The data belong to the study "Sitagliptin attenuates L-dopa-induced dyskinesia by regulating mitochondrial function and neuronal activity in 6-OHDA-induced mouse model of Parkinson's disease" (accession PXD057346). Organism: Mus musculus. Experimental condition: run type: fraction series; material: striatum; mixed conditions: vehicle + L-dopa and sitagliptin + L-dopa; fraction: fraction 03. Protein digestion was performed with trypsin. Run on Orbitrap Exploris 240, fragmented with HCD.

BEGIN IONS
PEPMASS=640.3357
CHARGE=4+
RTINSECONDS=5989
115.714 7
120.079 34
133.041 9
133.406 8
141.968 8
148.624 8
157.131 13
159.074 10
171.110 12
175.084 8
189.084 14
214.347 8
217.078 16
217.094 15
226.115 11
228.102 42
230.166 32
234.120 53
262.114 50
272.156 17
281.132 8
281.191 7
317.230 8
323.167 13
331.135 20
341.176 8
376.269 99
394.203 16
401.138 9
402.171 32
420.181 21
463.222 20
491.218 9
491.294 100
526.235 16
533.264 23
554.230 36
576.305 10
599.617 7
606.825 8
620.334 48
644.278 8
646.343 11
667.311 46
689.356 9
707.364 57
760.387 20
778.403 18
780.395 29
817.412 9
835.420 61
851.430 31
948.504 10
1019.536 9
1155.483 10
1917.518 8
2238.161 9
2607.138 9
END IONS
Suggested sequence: NFSAIINPPQAC[+57.0215]ILAIGASEDK[+229.1629]
Certainty: very high
Mods: carbamidomethylation on C12 and a TMT 6/10/11-plex tag on K22
Elemental formula: C110[13C]4H185N28[15N]O35S
Error: -10.8 ppm
Bonds covered: 13 of 21
Residues the ladder does not order: N1-F2, S3-A4, P8-L14
Peak identities: 376.269 [y1 +K[+229.1629]], 491.294 [y2 +D], 620.334 [y3 +E], 707.364 [y4 +S], 778.403 [y5 +A], 835.420 [y6 +G], 948.504 [y7 +I], 1019.536 [y8 +A], 262.114 [b2 +NF], 420.181 [b4 +SA], 533.264 [b5 +I], 646.343 [b6 +I], 760.387 [b7 +N], 689.356 [y4-H2O], 817.412 [y6-H2O], 331.135 [b3-H2O], 402.171 [b4-H2O], 234.120 [a2], 159.074 [int(SA)], 171.110 [int(IG)], 189.084 [int(SE-CO)], 217.078 [int(SE)], 226.115 [int(PQ)], 272.156 [int(SAI)], 323.167 [int(PPQ)], 394.203 [int(PPQA)], 554.230 [int(PPQAC[+57.0215])], 667.311 [int(PPQAC[+57.0215]I)], 120.079 [immonium F], 133.041 [immonium C(cam)], 230.166 [cleaved tag]